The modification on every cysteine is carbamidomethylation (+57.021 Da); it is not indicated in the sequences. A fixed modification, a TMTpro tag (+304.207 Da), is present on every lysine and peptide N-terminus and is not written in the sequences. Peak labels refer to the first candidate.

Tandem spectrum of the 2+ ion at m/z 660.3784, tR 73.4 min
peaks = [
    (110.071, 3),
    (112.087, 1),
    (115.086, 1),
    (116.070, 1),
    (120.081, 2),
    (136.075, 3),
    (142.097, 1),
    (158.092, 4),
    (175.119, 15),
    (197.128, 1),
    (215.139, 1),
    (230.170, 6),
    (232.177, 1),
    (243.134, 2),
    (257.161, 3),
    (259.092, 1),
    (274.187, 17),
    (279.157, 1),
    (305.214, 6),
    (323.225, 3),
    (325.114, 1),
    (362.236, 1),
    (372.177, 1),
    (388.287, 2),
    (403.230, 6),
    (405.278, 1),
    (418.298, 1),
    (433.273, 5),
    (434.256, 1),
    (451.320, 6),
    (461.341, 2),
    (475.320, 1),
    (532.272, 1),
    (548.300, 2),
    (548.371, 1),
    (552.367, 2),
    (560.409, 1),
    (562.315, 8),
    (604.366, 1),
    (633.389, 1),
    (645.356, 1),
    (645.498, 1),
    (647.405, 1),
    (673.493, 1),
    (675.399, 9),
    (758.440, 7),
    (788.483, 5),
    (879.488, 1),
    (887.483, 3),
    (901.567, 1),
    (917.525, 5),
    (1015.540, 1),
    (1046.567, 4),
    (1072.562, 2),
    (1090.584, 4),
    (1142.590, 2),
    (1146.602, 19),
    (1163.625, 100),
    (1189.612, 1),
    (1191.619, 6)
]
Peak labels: {"y2": 274.187, "y1": 175.119, "b3": 675.399, "b2": 562.315, "y6": 758.440, "y3": 403.230, "tag ion": 305.214, "b4": 788.483, "b5": 917.525, "b1": 433.273, "b6": 1046.567, "y1-NH3": 158.092, "y7": 887.483, "y2-NH3": 257.161, "y5": 645.356, "a1": 405.278, "a3": 647.405, "LEE internal": 372.177, "y4": 532.272, "imm(R-NH3)": 112.087}
Best candidate: QELLEEVR
Chance of being right: 99%
Formula: C51[13C]7H99N13[15N]2O19 | Monoisotopic mass: 1318.7417 Da | Error: +0.4 ppm | Bond coverage: 7 of 7 | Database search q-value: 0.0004 | From protein: Vasodilator-stimulated phosphoprotein (Vasp, P70460) | Taxon: Mus musculus | Measured neutral mass: 1318.742 Da

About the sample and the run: The biological material was derived from Mus musculus. The sample: material: chondrocytes; extract: total protein (unenriched); fraction: 03. Peptides were generated by digestion with trypsin. Instrument = Orbitrap Fusion Lumos.